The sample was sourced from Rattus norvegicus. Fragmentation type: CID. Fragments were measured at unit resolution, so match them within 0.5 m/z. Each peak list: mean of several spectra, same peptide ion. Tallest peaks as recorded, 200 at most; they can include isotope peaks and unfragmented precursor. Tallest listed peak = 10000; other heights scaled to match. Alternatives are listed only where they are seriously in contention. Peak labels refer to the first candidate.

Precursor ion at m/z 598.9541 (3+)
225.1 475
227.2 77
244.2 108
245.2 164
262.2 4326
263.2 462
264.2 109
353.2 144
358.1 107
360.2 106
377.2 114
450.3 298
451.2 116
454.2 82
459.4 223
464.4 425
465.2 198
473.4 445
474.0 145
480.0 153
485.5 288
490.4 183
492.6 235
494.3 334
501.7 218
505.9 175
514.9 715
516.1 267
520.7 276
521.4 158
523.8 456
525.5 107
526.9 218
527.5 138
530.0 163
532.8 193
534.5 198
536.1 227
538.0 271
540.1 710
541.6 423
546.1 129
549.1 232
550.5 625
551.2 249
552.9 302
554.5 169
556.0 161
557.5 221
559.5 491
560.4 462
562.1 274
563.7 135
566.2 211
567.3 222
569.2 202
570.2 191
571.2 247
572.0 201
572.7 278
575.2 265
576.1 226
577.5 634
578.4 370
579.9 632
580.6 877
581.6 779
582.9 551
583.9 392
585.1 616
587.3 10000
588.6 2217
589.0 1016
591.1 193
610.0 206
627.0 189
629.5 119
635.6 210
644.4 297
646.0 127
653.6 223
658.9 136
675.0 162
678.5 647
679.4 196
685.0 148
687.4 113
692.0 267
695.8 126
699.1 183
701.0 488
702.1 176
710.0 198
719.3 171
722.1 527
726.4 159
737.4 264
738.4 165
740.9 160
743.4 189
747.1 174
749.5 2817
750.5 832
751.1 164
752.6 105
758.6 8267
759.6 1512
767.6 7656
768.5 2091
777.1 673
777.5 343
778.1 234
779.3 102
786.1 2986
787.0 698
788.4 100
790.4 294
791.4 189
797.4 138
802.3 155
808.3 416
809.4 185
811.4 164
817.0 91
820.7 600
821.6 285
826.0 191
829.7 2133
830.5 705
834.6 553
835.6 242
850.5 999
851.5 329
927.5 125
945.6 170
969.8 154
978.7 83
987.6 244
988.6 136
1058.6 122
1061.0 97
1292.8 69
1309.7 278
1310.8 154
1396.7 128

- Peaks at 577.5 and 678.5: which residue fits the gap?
  Here the gap is 101.0, a match for threonine (T) with its residue mass of 101.0.

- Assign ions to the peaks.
  225.1 b2, 262.2 y2, 494.3 y9++, 523.8 b11++, 577.5 y5, 610.0 b13++, 653.6 b14++, 678.5 y6, 679.4 y6 M+1, 722.1 y14++, 737.4 b8, 738.4 b8 M+1, 749.5 y7, 750.5 y7 M+1, 758.6 b16-H2O++, 767.6 b16++, 786.1 y16++, 829.7 y17++, 850.5 y8, 851.5 y8 M+1, 987.6 y9, 988.6 y9 M+1

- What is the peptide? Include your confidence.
  HSGAGQAQAHTATSIDSR - 99%

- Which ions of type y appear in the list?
  y2, y5, y6, y7, y8, y9, y14, y16 and y17.

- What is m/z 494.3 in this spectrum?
  It is y9++ at m/z 494.3: the last 9 residues (HTATSIDSR), charge 2+.

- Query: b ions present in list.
  b2, b8, b11, b13, b14 and b16.